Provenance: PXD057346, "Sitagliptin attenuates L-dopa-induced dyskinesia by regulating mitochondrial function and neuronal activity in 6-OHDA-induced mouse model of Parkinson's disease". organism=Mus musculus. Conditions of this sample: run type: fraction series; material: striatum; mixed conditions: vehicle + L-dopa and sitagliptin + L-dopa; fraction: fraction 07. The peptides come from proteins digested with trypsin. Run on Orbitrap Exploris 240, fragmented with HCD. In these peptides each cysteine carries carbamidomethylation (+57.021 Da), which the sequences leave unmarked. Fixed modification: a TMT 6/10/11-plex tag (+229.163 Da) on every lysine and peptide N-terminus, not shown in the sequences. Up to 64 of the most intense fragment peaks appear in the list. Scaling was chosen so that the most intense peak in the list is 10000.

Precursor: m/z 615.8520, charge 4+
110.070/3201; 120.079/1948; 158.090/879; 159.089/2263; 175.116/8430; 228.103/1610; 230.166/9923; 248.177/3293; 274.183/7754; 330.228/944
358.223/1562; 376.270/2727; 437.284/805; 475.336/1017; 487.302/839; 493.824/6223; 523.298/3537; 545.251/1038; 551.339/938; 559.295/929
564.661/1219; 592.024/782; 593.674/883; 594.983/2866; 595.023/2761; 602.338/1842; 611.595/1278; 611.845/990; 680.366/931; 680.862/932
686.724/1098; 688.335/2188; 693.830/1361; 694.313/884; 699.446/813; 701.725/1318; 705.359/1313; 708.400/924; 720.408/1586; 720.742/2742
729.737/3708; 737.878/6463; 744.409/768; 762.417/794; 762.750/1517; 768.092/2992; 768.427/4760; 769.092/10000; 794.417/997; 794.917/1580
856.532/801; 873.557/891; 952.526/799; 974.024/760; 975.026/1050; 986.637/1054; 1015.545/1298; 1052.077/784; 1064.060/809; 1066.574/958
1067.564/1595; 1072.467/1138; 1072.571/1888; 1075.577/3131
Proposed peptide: QSNEKWQDIIKEVR [99%]
Modifications: only the fixed ones
Formula: C101[13C]12H185N26[15N]3O31
Explained intensity: 51%
Backbone bonds with an ion: 10 of 13
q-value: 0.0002
Protein match: Serine/threonine-protein kinase TAO2 (Taok2, Q6ZQ29)
Residues: 65-78
Taxon: Mus musculus
Precursor neutral mass: 2459.379 Da
Order taken from the database: S2-N3, W6-Q7, I10-K11
Assignments: y1-NH3 at 158.090, imm. W at 159.089, y1 at 175.116, cleaved tag at 230.166, y2 at 274.183, a1 at 330.228, b1 at 358.223, y5(2+) at 437.284, y6(2+) at 493.824, b5(2+) at 523.298, y7(2+) at 551.339, b3 at 559.295, parent-NH3(4+) at 611.595, parent-NH3(4+) iso1 at 611.845, b7(2+) at 680.366, b7(2+) iso1 at 680.862, b11(3+) at 686.724, b4 at 688.335, DIIK internal at 699.446, y13(3+) at 701.725, y9(2+) at 708.400, b12(3+) at 729.737, b8(2+) at 737.878, b9(2+) at 794.417, b9(2+) iso1 at 794.917, y5-NH3 at 856.532, y5 at 873.557, y6 at 986.637, y13(2+) at 1052.077